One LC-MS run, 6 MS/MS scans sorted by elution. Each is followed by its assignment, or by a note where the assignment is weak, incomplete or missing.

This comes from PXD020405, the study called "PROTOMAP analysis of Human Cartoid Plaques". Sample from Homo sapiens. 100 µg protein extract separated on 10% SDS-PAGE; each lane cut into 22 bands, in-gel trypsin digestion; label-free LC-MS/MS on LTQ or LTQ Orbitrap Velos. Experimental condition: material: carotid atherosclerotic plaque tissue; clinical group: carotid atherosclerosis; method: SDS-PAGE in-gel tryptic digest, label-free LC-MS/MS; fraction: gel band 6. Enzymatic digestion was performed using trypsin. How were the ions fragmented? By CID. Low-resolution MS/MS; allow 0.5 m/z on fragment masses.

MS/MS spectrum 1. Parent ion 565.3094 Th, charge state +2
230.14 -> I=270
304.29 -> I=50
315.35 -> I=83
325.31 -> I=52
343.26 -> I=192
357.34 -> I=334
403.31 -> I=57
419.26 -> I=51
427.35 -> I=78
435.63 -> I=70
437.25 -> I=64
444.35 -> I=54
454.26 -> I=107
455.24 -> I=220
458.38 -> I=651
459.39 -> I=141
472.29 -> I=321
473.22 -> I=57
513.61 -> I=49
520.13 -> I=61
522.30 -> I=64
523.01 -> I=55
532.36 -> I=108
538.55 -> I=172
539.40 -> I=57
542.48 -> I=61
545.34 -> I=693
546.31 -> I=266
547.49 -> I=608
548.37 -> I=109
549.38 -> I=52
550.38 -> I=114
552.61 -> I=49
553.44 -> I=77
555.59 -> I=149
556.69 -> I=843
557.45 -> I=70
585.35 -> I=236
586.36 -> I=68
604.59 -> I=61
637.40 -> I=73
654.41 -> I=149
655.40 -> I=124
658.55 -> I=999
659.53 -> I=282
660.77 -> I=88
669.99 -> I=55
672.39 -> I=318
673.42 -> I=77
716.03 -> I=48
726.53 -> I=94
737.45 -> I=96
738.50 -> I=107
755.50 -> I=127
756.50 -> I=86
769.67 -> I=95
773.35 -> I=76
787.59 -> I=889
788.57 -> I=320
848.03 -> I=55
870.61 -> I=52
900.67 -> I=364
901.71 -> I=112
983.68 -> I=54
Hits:
* NN[Deamidated]LELSTPLK - 0.70
* N[Deamidated]NLELSTPLK - 0.30
From protein: Vitamin K-dependent protein S (PROS1, P07225) | Organism: Homo sapiens
Assigned peaks for the leading candidate:
230.14 -> I=270 "b_2"
304.29 -> I=50 "?"
315.35 -> I=83 "a_3"
325.31 -> I=52 "b_3-H2O"
343.26 -> I=192 "b_3"
357.34 -> I=334 "y_3"
403.31 -> I=57 "?"
419.26 -> I=51 "?"
427.35 -> I=78 "?"
435.63 -> I=70 "?"
437.25 -> I=64 "?"
444.35 -> I=54 "a_4"
454.26 -> I=107 "b_4-H2O"
455.24 -> I=220 "b_4-NH3"
458.38 -> I=651 "y_4"
459.39 -> I=141 "y_4 13C"
472.29 -> I=321 "b_4"
473.22 -> I=57 "b_4 13C"
513.61 -> I=49 "?"
520.13 -> I=61 "?"
522.30 -> I=64 "?"
523.01 -> I=55 "?"
532.36 -> I=108 "?"
538.55 -> I=172 "?"
539.40 -> I=57 "?"
542.48 -> I=61 "?"
545.34 -> I=693 "y_5"
546.31 -> I=266 "y_5 13C"
547.49 -> I=608 "?"
548.37 -> I=109 "?"
549.38 -> I=52 "?"
550.38 -> I=114 "?"
552.61 -> I=49 "?"
553.44 -> I=77 "?"
555.59 -> I=149 "?"
556.69 -> I=843 "precursor-H2O(2+)"
557.45 -> I=70 "?"
585.35 -> I=236 "b_5"
586.36 -> I=68 "b_5 13C"
604.59 -> I=61 "?"
637.40 -> I=73 "?"
654.41 -> I=149 "b_6-H2O"
655.40 -> I=124 "?"
658.55 -> I=999 "y_6"
659.53 -> I=282 "y_6 13C"
660.77 -> I=88 "?"
669.99 -> I=55 "?"
672.39 -> I=318 "b_6"
673.42 -> I=77 "b_6 13C"
716.03 -> I=48 "?"
726.53 -> I=94 "?"
737.45 -> I=96 "?"
738.50 -> I=107 "?"
755.50 -> I=127 "b_7-H2O"
756.50 -> I=86 "?"
769.67 -> I=95 "?"
773.35 -> I=76 "b_7"
787.59 -> I=889 "y_7"
788.57 -> I=320 "y_7 13C"
848.03 -> I=55 "?"
870.61 -> I=52 "b_8"
900.67 -> I=364 "y_8"
901.71 -> I=112 "y_8 13C"
983.68 -> I=54 "b_9"

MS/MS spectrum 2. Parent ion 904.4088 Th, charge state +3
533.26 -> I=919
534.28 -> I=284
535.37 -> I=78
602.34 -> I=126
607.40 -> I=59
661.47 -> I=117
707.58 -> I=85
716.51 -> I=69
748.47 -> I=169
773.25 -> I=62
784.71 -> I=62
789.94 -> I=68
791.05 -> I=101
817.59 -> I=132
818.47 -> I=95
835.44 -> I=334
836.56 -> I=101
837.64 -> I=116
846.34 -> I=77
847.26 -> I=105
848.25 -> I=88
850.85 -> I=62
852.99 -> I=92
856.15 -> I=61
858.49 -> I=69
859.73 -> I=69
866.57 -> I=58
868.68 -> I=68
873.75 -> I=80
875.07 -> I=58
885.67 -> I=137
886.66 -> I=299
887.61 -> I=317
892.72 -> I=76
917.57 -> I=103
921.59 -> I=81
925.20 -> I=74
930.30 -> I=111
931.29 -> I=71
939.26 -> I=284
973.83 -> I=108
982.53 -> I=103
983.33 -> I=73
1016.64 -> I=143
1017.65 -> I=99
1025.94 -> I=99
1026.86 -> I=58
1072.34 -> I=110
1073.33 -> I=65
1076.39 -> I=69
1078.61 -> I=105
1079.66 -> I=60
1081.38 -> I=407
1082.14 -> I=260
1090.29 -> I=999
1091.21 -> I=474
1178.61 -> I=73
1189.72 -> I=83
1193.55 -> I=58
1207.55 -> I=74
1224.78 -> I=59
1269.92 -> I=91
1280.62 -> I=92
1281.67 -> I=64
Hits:
* TTGGKDEEVVQC[Propionamide]LSDGWSSQPTC[Carbamidomethyl]R - 0.70
Assigned peaks:
533.26 -> I=919 "y_4"
534.28 -> I=284 "y_4 13C"
535.37 -> I=78 "?"
602.34 -> I=126 "?"
607.40 -> I=59 "?"
661.47 -> I=117 "y_5"
707.58 -> I=85 "b_13-H2O(2+)"
716.51 -> I=69 "b_13(2+)"
748.47 -> I=169 "y_6"
773.25 -> I=62 "?"
784.71 -> I=62 "?"
789.94 -> I=68 "?"
791.05 -> I=101 "?"
817.59 -> I=132 "b_15(2+)"
818.47 -> I=95 "?"
835.44 -> I=334 "y_7"
836.56 -> I=101 "y_7 13C"
837.64 -> I=116 "?"
846.34 -> I=77 "?"
847.26 -> I=105 "?"
848.25 -> I=88 "?"
850.85 -> I=62 "?"
852.99 -> I=92 "?"
856.15 -> I=61 "?"
858.49 -> I=69 "?"
859.73 -> I=69 "?"
866.57 -> I=58 "?"
868.68 -> I=68 "?"
873.75 -> I=80 "?"
875.07 -> I=58 "?"
885.67 -> I=137 "?"
886.66 -> I=299 "?"
887.61 -> I=317 "?"
892.72 -> I=76 "?"
917.57 -> I=103 "b_9"
921.59 -> I=81 "?"
925.20 -> I=74 "?"
930.30 -> I=111 "?"
931.29 -> I=71 "?"
939.26 -> I=284 "b_17(2+)"
973.83 -> I=108 "?"
982.53 -> I=103 "b_18(2+)"
983.33 -> I=73 "?"
1016.64 -> I=143 "b_10"
1017.65 -> I=99 "b_10 13C"
1025.94 -> I=99 "b_19(2+)"
1026.86 -> I=58 "?"
1072.34 -> I=110 "?"
1073.33 -> I=65 "?"
1076.39 -> I=69 "?"
1078.61 -> I=105 "y_9"
1079.66 -> I=60 "y_9 13C"
1081.38 -> I=407 "b_20-H2O(2+)"
1082.14 -> I=260 "?"
1090.29 -> I=999 "b_20(2+)"
1091.21 -> I=474 "?"
1178.61 -> I=73 "?"
1189.72 -> I=83 "?"
1193.55 -> I=58 "y_10"
1207.55 -> I=74 "?"
1224.78 -> I=59 "?"
1269.92 -> I=91 "?"
1280.62 -> I=92 "y_11"
1281.67 -> I=64 "y_11 13C"

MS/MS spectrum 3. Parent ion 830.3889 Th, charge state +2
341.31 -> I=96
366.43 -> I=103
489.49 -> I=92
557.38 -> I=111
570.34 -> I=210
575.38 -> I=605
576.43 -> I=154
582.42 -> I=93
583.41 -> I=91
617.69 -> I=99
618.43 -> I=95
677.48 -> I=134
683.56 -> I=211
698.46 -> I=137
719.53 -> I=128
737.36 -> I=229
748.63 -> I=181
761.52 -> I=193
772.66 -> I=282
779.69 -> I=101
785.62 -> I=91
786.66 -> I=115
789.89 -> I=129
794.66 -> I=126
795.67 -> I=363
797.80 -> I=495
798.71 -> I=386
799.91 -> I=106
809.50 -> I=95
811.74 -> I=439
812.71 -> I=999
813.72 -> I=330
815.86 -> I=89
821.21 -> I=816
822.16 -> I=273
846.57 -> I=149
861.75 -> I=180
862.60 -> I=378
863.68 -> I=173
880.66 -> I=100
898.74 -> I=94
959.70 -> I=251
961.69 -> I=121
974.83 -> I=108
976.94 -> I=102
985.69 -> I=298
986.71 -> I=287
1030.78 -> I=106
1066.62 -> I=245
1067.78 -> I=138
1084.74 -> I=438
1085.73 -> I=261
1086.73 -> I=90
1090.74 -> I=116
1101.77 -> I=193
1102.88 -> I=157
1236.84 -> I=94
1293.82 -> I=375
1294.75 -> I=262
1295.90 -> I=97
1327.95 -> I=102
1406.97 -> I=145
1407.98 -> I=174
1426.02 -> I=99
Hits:
* DHLGFQVTWPDESK isolated at M+1 - 0.90
Mods: none | Calculated monoisotopic mass: 1657.7736 Da | From protein: Carboxypeptidase N subunit 2 (CPN2, P22792) | Organism: Homo sapiens
Assigned peaks:
341.31 -> I=96 "?"
366.43 -> I=103 "b_3"
489.49 -> I=92 "?"
557.38 -> I=111 "?"
570.34 -> I=210 "b_5"
575.38 -> I=605 "y_5"
576.43 -> I=154 "y_5 13C"
582.42 -> I=93 "?"
583.41 -> I=91 "?"
617.69 -> I=99 "?"
618.43 -> I=95 "?"
677.48 -> I=134 "?"
683.56 -> I=211 "?"
698.46 -> I=137 "b_6"
719.53 -> I=128 "?"
737.36 -> I=229 "?"
748.63 -> I=181 "?"
761.52 -> I=193 "y_6"
772.66 -> I=282 "y_13(2+)"
779.69 -> I=101 "?"
785.62 -> I=91 "?"
786.66 -> I=115 "?"
789.89 -> I=129 "?"
794.66 -> I=126 "?"
795.67 -> I=363 "?"
797.80 -> I=495 "?"
798.71 -> I=386 "?"
799.91 -> I=106 "?"
809.50 -> I=95 "?"
811.74 -> I=439 "?"
812.71 -> I=999 "?"
813.72 -> I=330 "?"
815.86 -> I=89 "?"
821.21 -> I=816 "precursor-H2O(2+)"
822.16 -> I=273 "?"
846.57 -> I=149 "?"
861.75 -> I=180 "?"
862.60 -> I=378 "y_7"
863.68 -> I=173 "y_7 13C"
880.66 -> I=100 "b_8-H2O"
898.74 -> I=94 "b_8"
959.70 -> I=251 "?"
961.69 -> I=121 "y_8"
974.83 -> I=108 "?"
976.94 -> I=102 "?"
985.69 -> I=298 "?"
986.71 -> I=287 "?"
1030.78 -> I=106 "?"
1066.62 -> I=245 "b_9-H2O"
1067.78 -> I=138 "b_9-H2O 13C"
1084.74 -> I=438 "b_9"
1085.73 -> I=261 "b_9 13C"
1086.73 -> I=90 "?"
1090.74 -> I=116 "?"
1101.77 -> I=193 "?"
1102.88 -> I=157 "?"
1236.84 -> I=94 "y_10"
1293.82 -> I=375 "y_11"
1294.75 -> I=262 "y_11 13C"
1295.90 -> I=97 "?"
1327.95 -> I=102 "?"
1406.97 -> I=145 "y_12"
1407.98 -> I=174 "?"
1426.02 -> I=99 "?"

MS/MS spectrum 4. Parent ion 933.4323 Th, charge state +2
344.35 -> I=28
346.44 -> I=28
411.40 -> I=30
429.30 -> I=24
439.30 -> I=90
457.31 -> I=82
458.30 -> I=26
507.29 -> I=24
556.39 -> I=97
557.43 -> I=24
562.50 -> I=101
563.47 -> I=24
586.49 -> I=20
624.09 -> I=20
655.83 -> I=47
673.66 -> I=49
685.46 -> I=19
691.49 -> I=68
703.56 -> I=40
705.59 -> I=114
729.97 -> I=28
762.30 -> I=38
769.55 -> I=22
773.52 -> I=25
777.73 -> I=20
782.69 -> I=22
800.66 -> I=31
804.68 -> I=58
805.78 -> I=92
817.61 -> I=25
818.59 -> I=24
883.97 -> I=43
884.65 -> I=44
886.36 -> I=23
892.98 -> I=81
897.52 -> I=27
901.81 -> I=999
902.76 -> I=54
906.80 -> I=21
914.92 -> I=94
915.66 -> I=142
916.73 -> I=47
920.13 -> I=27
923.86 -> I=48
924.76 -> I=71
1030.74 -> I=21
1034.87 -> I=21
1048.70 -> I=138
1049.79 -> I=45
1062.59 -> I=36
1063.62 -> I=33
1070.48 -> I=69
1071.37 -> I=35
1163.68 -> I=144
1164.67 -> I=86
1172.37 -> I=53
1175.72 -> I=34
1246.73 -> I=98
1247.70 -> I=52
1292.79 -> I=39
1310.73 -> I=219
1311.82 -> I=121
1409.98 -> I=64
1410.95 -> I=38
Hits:
* C[Pyro-carbamidomethyl]LSLVM[Oxidation]DDEIESEAKK - 0.75
Assigned peaks:
344.35 -> I=28 "b_3"
346.44 -> I=28 "y_3"
411.40 -> I=30 "?"
429.30 -> I=24 "a_4"
439.30 -> I=90 "b_4-H2O"
457.31 -> I=82 "b_4"
458.30 -> I=26 "?"
507.29 -> I=24 "?"
556.39 -> I=97 "b_5"
557.43 -> I=24 "b_5 13C"
562.50 -> I=101 "y_5"
563.47 -> I=24 "y_5 13C"
586.49 -> I=20 "?"
624.09 -> I=20 "?"
655.83 -> I=47 "?"
673.66 -> I=49 "?"
685.46 -> I=19 "b_6-H2O"
691.49 -> I=68 "y_6"
703.56 -> I=40 "b_6"
705.59 -> I=114 "y_12(2+)"
729.97 -> I=28 "?"
762.30 -> I=38 "?"
769.55 -> I=22 "?"
773.52 -> I=25 "?"
777.73 -> I=20 "?"
782.69 -> I=22 "?"
800.66 -> I=31 "?"
804.68 -> I=58 "y_7"
805.78 -> I=92 "y_14(2+)"
817.61 -> I=25 "?"
818.59 -> I=24 "?"
883.97 -> I=43 "?"
884.65 -> I=44 "?"
886.36 -> I=23 "?"
892.98 -> I=81 "?"
897.52 -> I=27 "?"
901.81 -> I=999 "?"
902.76 -> I=54 "?"
906.80 -> I=21 "?"
914.92 -> I=94 "?"
915.66 -> I=142 "y_8-H2O"
916.73 -> I=47 "y_8-H2O 13C"
920.13 -> I=27 "?"
923.86 -> I=48 "?"
924.76 -> I=71 "?"
1030.74 -> I=21 "?"
1034.87 -> I=21 "?"
1048.70 -> I=138 "y_9"
1049.79 -> I=45 "y_9 13C"
1062.59 -> I=36 "b_9"
1063.62 -> I=33 "?"
1070.48 -> I=69 "?"
1071.37 -> I=35 "?"
1163.68 -> I=144 "y_10"
1164.67 -> I=86 "y_10 13C"
1172.37 -> I=53 "?"
1175.72 -> I=34 "b_10"
1246.73 -> I=98 "?"
1247.70 -> I=52 "?"
1292.79 -> I=39 "y_11-H2O"
1310.73 -> I=219 "y_11"
1311.82 -> I=121 "y_11 13C"
1409.98 -> I=64 "?"
1410.95 -> I=38 "?"

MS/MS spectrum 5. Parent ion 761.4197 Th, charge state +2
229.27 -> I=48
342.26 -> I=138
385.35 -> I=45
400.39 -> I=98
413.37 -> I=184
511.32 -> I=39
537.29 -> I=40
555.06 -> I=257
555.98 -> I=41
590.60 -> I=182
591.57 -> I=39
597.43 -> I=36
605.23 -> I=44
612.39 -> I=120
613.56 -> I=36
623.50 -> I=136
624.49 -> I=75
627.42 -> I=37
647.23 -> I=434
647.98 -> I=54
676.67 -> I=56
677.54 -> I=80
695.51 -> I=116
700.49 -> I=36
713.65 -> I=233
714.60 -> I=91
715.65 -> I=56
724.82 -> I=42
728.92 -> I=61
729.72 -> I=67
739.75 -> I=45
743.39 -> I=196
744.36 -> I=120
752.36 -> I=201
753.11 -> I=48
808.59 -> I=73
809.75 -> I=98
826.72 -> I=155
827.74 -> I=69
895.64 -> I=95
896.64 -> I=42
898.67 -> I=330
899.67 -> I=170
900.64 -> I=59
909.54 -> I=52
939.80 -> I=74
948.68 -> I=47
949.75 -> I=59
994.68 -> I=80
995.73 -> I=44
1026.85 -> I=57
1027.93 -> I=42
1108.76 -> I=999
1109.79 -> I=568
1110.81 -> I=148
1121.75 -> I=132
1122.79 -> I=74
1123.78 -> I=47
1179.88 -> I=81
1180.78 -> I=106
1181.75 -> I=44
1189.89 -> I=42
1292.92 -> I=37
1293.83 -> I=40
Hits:
* VELAPLPSWQ[Deamidated]PVGK - 0.55
Assigned peaks:
229.27 -> I=48 "b_2"
342.26 -> I=138 "b_3"
385.35 -> I=45 "a_4"
400.39 -> I=98 "y_4"
413.37 -> I=184 "b_4"
511.32 -> I=39 "y_5-H2O"
537.29 -> I=40 "?"
555.06 -> I=257 "?"
555.98 -> I=41 "?"
590.60 -> I=182 "?"
591.57 -> I=39 "?"
597.43 -> I=36 "?"
605.23 -> I=44 "?"
612.39 -> I=120 "?"
613.56 -> I=36 "?"
623.50 -> I=136 "b_6"
624.49 -> I=75 "?"
627.42 -> I=37 "?"
647.23 -> I=434 "y_12(2+)"
647.98 -> I=54 "?"
676.67 -> I=56 "?"
677.54 -> I=80 "?"
695.51 -> I=116 "?"
700.49 -> I=36 "?"
713.65 -> I=233 "?"
714.60 -> I=91 "?"
715.65 -> I=56 "?"
724.82 -> I=42 "?"
728.92 -> I=61 "?"
729.72 -> I=67 "?"
739.75 -> I=45 "?"
743.39 -> I=196 "?"
744.36 -> I=120 "?"
752.36 -> I=201 "precursor-H2O(2+)"
753.11 -> I=48 "?"
808.59 -> I=73 "?"
809.75 -> I=98 "?"
826.72 -> I=155 "?"
827.74 -> I=69 "?"
895.64 -> I=95 "?"
896.64 -> I=42 "?"
898.67 -> I=330 "?"
899.67 -> I=170 "?"
900.64 -> I=59 "?"
909.54 -> I=52 "?"
939.80 -> I=74 "?"
948.68 -> I=47 "?"
949.75 -> I=59 "?"
994.68 -> I=80 "y_9-H2O"
995.73 -> I=44 "?"
1026.85 -> I=57 "?"
1027.93 -> I=42 "?"
1108.76 -> I=999 "?"
1109.79 -> I=568 "?"
1110.81 -> I=148 "?"
1121.75 -> I=132 "?"
1122.79 -> I=74 "?"
1123.78 -> I=47 "?"
1179.88 -> I=81 "?"
1180.78 -> I=106 "y_11"
1181.75 -> I=44 "y_11 13C"
1189.89 -> I=42 "?"
1292.92 -> I=37 "?"
1293.83 -> I=40 "y_12"

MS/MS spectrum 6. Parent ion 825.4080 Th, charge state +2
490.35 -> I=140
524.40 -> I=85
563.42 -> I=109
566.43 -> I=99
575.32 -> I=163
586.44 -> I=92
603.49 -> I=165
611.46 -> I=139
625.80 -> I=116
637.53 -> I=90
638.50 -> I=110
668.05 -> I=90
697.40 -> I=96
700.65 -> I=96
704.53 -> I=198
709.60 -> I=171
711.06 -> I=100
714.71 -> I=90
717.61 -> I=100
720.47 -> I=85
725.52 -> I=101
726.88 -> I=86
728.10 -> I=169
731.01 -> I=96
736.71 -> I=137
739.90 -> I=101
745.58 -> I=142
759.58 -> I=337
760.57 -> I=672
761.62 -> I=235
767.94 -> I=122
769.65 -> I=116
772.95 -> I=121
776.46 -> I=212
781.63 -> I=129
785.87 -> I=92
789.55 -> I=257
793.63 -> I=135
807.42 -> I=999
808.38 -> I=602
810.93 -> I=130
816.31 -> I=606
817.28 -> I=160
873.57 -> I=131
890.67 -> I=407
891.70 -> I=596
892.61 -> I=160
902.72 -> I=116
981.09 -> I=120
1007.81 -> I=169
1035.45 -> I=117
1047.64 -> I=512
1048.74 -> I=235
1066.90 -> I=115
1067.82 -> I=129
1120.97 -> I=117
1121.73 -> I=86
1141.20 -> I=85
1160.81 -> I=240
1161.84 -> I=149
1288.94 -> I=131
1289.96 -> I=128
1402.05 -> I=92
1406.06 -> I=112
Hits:
* TM[Oxidation]LQIGVMPMLN[Deamidated]ER - 0.45
Assigned peaks:
490.35 -> I=140 "b_4"
524.40 -> I=85 "y_9(2+)"
563.42 -> I=109 "?"
566.43 -> I=99 "?"
575.32 -> I=163 "?"
586.44 -> I=92 "b_5-NH3"
603.49 -> I=165 "b_5"
611.46 -> I=139 "?"
625.80 -> I=116 "?"
637.53 -> I=90 "?"
638.50 -> I=110 "?"
668.05 -> I=90 "?"
697.40 -> I=96 "?"
700.65 -> I=96 "?"
704.53 -> I=198 "?"
709.60 -> I=171 "?"
711.06 -> I=100 "?"
714.71 -> I=90 "?"
717.61 -> I=100 "?"
720.47 -> I=85 "?"
725.52 -> I=101 "?"
726.88 -> I=86 "?"
728.10 -> I=169 "?"
731.01 -> I=96 "?"
736.71 -> I=137 "?"
739.90 -> I=101 "?"
745.58 -> I=142 "?"
759.58 -> I=337 "b_7"
760.57 -> I=672 "y_6"
761.62 -> I=235 "y_6 13C"
767.94 -> I=122 "?"
769.65 -> I=116 "?"
772.95 -> I=121 "?"
776.46 -> I=212 "?"
781.63 -> I=129 "?"
785.87 -> I=92 "?"
789.55 -> I=257 "?"
793.63 -> I=135 "?"
807.42 -> I=999 "?"
808.38 -> I=602 "?"
810.93 -> I=130 "?"
816.31 -> I=606 "precursor-H2O(2+)"
817.28 -> I=160 "?"
873.57 -> I=131 "b_8-NH3 or y_7-H2O"
890.67 -> I=407 "b_8"
891.70 -> I=596 "y_7"
892.61 -> I=160 "y_7 13C"
902.72 -> I=116 "?"
981.09 -> I=120 "?"
1007.81 -> I=169 "?"
1035.45 -> I=117 "?"
1047.64 -> I=512 "y_9"
1048.74 -> I=235 "y_9 13C"
1066.90 -> I=115 "?"
1067.82 -> I=129 "?"
1120.97 -> I=117 "?"
1121.73 -> I=86 "?"
1141.20 -> I=85 "?"
1160.81 -> I=240 "y_10"
1161.84 -> I=149 "y_10 13C"
1288.94 -> I=131 "y_11"
1289.96 -> I=128 "y_11 13C"
1402.05 -> I=92 "?"
1406.06 -> I=112 "?"